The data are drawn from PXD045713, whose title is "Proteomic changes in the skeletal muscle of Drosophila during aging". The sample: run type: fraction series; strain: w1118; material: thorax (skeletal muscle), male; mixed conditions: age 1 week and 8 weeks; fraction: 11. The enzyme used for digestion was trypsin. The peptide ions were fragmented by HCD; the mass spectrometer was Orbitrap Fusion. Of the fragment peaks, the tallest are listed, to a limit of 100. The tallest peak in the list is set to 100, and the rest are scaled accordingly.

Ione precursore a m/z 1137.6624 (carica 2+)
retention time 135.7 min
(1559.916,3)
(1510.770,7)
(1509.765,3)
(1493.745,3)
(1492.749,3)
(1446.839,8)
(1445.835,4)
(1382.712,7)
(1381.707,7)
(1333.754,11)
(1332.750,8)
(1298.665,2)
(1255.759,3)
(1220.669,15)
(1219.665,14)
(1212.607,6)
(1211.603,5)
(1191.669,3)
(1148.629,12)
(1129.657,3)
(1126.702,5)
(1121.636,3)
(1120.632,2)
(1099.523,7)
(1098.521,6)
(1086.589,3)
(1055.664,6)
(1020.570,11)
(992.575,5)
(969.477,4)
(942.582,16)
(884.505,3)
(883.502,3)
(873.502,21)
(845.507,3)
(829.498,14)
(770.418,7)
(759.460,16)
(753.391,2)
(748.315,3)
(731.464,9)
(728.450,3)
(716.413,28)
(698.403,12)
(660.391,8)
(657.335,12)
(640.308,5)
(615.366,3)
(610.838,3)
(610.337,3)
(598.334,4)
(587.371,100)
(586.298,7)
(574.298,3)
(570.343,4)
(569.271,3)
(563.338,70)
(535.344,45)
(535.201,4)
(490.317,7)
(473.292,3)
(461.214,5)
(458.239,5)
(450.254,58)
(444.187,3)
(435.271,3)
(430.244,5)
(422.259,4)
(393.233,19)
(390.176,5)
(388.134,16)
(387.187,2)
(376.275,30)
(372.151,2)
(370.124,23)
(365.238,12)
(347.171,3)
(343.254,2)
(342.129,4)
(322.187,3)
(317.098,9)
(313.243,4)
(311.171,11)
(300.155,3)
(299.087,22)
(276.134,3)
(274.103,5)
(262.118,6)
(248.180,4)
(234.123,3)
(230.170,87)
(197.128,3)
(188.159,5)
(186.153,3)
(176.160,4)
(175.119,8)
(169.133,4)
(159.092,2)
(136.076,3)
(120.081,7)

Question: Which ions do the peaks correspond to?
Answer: {"imm(F)": 120.081, "imm(Y)": 136.076, "internal PV-28": 169.133, "internal PV": 197.128, "intact tag": 230.170, "internal NF-28": 234.123, "internal NF": 262.118, "internal FQ": 276.134, "internal PVN": 311.171, "internal FQA": 347.171, "a1": 365.238, "y1": 376.275, "internal NFQ": 390.176, "b1": 393.233, "a2": 422.259, "b2": 450.254, "internal PVNF": 458.239, "internal NFQA": 461.214, "y2-17": 473.292, "y2": 490.317, "a3": 535.344, "b3": 563.338, "y3-17": 570.343, "internal PVNFQ": 586.298, "y3": 587.371, "internal PVNFQA": 657.335, "b4": 660.391, "y4-18": 698.403, "y4": 716.413, "a5": 731.464, "b5": 759.460, "y5": 829.498, "a6": 845.507, "b6": 873.502, "y6": 942.582, "a7": 992.575, "b7": 1020.570, "y7": 1055.664, "a8": 1120.632, "a8+i": 1121.636, "y8": 1126.702, "b8": 1148.629, "a9": 1191.669, "b9": 1219.665, "b9+i": 1220.669, "b10": 1332.750, "b10+i": 1333.754, "b11": 1445.835}

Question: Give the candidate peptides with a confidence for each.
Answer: [+229.1629]-YGLPVNFQAILIEPNK[+229.1629] (almost certain)

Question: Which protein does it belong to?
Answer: V-type proton ATPase subunit C (Vha44, Q9V7N5), residues 759 to 774.

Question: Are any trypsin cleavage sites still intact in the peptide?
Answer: No.

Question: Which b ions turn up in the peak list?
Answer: b1, b2, b3, b4, b5, b6, b7, b8, b9, b10 and b11.